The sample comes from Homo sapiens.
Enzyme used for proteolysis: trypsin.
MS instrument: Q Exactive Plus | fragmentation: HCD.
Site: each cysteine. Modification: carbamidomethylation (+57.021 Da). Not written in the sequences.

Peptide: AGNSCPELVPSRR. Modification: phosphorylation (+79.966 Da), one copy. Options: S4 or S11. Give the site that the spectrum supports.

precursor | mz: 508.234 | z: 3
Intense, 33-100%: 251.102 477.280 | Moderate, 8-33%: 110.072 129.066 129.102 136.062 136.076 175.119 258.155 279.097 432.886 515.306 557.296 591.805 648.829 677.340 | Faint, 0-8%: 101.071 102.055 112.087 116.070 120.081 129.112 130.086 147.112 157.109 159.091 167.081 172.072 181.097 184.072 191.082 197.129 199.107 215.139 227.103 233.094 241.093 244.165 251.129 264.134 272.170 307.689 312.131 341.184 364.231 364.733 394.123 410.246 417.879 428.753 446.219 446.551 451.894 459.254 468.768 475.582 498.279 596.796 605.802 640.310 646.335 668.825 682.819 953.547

The modification resides on S4; written in full, AGNS(+79.97)CPELVPSRR. Agreement with y(4)++ at 258.155, y(8)++ at 477.280 and y(4)+ at 515.306 is found for S4 but not for S11.

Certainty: very high, 99%
Assignments:
101.071: a(2)+
102.055: imm E
112.087: imm R-NH3
129.066: b(2)+
157.109: y(1)-H2O+
175.119: y(1)+
258.155: y(4)++
307.689: y(5)++
312.131: b(4)-H3PO4+
364.231: y(6)++
428.753: y(7)++
468.768: y(8)-NH3++
477.280: y(8)++
498.279: y(4)-NH3+
515.306: y(4)+
557.296: y(9)++
591.805: y(10)-H3PO4++
648.829: y(11)-H3PO4++
677.340: y(12)-H3PO4++
953.547: y(8)+